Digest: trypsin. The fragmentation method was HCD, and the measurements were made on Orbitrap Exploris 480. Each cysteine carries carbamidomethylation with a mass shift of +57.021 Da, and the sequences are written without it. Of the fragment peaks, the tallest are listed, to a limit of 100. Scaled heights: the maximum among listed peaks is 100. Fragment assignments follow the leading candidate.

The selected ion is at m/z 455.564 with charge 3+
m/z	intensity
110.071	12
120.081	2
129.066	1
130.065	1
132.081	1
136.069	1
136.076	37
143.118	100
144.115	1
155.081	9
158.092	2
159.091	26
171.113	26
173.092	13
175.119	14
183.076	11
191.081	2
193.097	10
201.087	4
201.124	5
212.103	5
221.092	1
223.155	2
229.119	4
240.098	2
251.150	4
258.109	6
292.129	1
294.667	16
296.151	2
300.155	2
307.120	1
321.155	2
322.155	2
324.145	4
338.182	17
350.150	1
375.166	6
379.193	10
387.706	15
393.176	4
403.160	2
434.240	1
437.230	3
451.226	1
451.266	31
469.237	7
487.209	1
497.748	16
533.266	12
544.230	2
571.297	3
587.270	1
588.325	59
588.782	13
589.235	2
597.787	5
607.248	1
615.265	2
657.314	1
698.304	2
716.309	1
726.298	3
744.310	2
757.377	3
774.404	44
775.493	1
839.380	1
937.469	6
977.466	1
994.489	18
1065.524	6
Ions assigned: [(175.119, "y1"), (338.182, "y2"), (451.266, "y3"), (588.325, "y4"), (294.667, "y4^2"), (774.404, "y5"), (387.706, "y5^2"), (937.469, "y6"), (469.237, "y6^2"), (994.489, "y7"), (497.748, "y7^2"), (1065.524, "y8"), (533.266, "y8^2"), (597.787, "y9^2"), (171.113, "b2"), (300.155, "b3"), (158.092, "y1-NH3"), (321.155, "y2-NH3"), (434.240, "y3-NH3"), (571.297, "y4-NH3"), (757.377, "y5-NH3"), (379.193, "y5-NH3^2"), (977.466, "y7-NH3"), (588.782, "y9-H2O^2"), (143.118, "a2"), (129.066, "int(AG)"), (173.092, "int(EA-CO)"), (183.076, "int(EA-H2O)"), (193.097, "int(GY-CO)"), (201.087, "int(EA)"), (201.124, "int(VE-CO)"), (221.092, "int(GY)"), (223.155, "int(HL-CO)"), (229.119, "int(VE)"), (240.098, "int(EAG-H2O)"), (251.150, "int(HL)"), (258.109, "int(EAG)"), (292.129, "int(AGY)"), (296.151, "int(WH-CO)"), (322.155, "int(YW-CO)"), (324.145, "int(WH)"), (350.150, "int(YW)"), (437.230, "int(WHL)"), (487.209, "int(YWH)"), (544.230, "int(GYWH)"), (110.071, "Imm-H"), (136.076, "Imm-Y"), (159.091, "Imm-W")]
Match: AVEAGYWHLYR, 99%
Modified residues: none
Chemical formula: C65H89N17O16
Cleavages seen: 9 of 10
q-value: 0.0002
Protein: Pyruvate:ferredoxin oxidoreductase (nifJ, A0A857DJY3)
Residues: 1102-1112
Protein's organism: Dehalobacter restrictus
Stretches of unproven order: A1-V2